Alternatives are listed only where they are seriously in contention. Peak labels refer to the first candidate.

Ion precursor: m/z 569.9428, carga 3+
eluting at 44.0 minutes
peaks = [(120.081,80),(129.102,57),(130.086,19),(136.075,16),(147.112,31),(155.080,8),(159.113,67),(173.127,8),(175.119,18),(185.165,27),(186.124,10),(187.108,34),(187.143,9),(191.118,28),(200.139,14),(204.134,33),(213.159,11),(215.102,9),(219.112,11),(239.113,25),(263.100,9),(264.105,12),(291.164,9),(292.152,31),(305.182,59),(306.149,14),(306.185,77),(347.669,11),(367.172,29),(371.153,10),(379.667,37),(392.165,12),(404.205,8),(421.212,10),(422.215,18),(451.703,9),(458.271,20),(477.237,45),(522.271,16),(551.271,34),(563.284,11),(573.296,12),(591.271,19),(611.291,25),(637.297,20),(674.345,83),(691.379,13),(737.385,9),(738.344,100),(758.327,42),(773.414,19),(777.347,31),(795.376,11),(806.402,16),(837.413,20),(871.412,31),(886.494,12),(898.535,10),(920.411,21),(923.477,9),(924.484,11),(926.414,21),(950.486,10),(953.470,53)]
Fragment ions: 120.081 is imm. F; 175.119 is y1; 239.113 is b2; 306.149 is b5^2; 367.172 is b3; 371.153 is b6-17^2; 379.667 is b6^2; 392.165 is int(PFM[Oxidation]); 458.271 is y4-64; 522.271 is y4; 573.296 is y5-64; 611.291 is b5; 637.297 is y5; 674.345 is y6-64; 738.344 is y6; 758.327 is b6; 773.414 is y7-64; 795.376 is y13-17^2; 837.413 is y7; 871.412 is b7; 886.494 is y8-64
Best candidate: THQPFM[Oxidation]LVTDM[Oxidation]SLR (99%)
Modifications: oxidation on M6 and oxidation on M11
Calculated mass: 1706.8120 Da
Bond coverage: 9 of 13
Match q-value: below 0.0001
Measured neutral mass: 1706.807 Da
Residues the ladder does not order: T1-H2, P4-F5, M11-L13

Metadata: Sample source (organism): Maribacter sp. MAR_2009_72. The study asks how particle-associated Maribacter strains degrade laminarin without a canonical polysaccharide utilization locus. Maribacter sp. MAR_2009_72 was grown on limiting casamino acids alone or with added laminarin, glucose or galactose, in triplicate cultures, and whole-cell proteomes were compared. Recorded for this sample: strain: MAR_2009_72 (DSM 29384); material: cells; medium: HaHa_100V with 0.3 g/L casamino acids; treatment: galactose; dose: 2 g/L; time: harvest at OD600 0.25. The proteins were cleaved with trypsin. The fragmentation method was HCD, and the measurements were made on Q Exactive HF.